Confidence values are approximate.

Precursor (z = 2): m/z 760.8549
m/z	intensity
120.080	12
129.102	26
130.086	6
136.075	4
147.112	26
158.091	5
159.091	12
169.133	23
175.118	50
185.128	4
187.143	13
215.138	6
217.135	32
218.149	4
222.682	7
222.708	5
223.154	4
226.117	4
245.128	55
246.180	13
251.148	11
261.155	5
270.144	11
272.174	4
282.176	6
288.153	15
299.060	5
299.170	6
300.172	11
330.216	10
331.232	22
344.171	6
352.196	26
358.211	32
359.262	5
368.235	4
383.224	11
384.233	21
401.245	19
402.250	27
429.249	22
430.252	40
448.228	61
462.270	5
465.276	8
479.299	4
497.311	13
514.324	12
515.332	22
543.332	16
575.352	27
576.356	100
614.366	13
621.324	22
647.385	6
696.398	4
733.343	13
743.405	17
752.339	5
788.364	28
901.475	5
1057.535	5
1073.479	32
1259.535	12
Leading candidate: LMSNMRPQDSWR (fairly confident, 90%)
PTMs: none; Chemical formula: C63H101N21O19S2; Error: -4.7 ppm; Explained intensity: 28%; Cleavages seen: 4 of 11; Taxon: Mus musculus
Peak assignments: y(1) (175.118), y(3) (448.228), y(6) (788.364), b(2) (245.128), b(6) (733.343), b(9) (1073.479), y(1)-NH3 (158.091), y(2)-NH3 (344.171), a(2) (217.135), p-NH3++ (752.339), immonium W (159.091)

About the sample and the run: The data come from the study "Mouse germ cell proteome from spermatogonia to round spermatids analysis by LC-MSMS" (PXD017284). Material from Mus musculus was analysed. Sample conditions: material: male germ cells; fraction: fraction 5. Proteins were proteolysed with trypsin. MS/MS on Q Exactive HF, fragmentation by HCD.